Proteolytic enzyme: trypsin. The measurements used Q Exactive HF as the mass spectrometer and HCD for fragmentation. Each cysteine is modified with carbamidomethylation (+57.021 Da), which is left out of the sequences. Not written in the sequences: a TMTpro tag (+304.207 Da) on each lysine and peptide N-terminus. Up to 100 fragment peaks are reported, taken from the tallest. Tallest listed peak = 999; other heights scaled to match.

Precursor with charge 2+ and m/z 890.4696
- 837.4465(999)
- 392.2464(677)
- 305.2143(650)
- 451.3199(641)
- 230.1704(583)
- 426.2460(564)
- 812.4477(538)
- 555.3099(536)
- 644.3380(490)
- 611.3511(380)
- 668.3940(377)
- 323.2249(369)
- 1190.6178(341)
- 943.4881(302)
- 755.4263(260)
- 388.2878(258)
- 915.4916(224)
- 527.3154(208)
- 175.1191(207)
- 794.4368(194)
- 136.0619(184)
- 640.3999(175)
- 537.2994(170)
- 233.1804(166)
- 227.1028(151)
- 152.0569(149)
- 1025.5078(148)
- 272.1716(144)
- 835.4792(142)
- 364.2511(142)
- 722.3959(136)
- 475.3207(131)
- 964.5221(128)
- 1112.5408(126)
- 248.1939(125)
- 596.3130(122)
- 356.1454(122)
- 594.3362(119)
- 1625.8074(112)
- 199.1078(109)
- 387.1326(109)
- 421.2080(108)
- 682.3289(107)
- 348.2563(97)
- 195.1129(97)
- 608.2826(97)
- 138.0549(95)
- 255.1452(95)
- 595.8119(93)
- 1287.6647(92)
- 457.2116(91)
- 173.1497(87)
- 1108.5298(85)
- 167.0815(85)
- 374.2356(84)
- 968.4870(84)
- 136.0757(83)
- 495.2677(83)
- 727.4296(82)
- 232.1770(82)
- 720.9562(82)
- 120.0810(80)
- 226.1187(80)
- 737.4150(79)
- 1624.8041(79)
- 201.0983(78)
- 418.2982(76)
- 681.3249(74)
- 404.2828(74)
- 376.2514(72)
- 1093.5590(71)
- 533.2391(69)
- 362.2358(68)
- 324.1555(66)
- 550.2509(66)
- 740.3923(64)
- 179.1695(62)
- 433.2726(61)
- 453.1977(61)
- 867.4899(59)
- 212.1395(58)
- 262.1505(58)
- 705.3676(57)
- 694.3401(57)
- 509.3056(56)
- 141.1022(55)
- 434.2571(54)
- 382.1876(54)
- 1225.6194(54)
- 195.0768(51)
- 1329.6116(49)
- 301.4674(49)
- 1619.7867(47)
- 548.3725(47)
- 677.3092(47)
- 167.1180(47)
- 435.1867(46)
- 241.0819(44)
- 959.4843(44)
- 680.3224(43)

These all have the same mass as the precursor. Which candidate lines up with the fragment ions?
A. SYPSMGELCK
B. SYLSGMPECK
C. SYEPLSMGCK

Choice B (SYLSGMPECK).

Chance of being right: 0.99
Explained peaks: 451.3199 y1, 611.3511 y2, 740.3923 y3, 837.4465 y4, 968.4870 y5, 1025.5078 y6, 1112.5408 y7, 1225.6194 y8, 392.2464 b1, 555.3099 b2, 668.3940 b3, 755.4263 b4, 812.4477 b5, 943.4881 b6, 1329.6116 b9, 537.2994 b2-H2O, 737.4150 b4-H2O, 794.4368 b5-H2O, 364.2511 a1, 527.3154 a2, 640.3999 a3, 727.4296 a4, 915.4916 a6, 199.1078 int. PE-CO, 227.1028 int. PE, 387.1326 int. PEC, 421.2080 int. YLSG, 136.0757 Y immonium, 305.2143 cleaved tag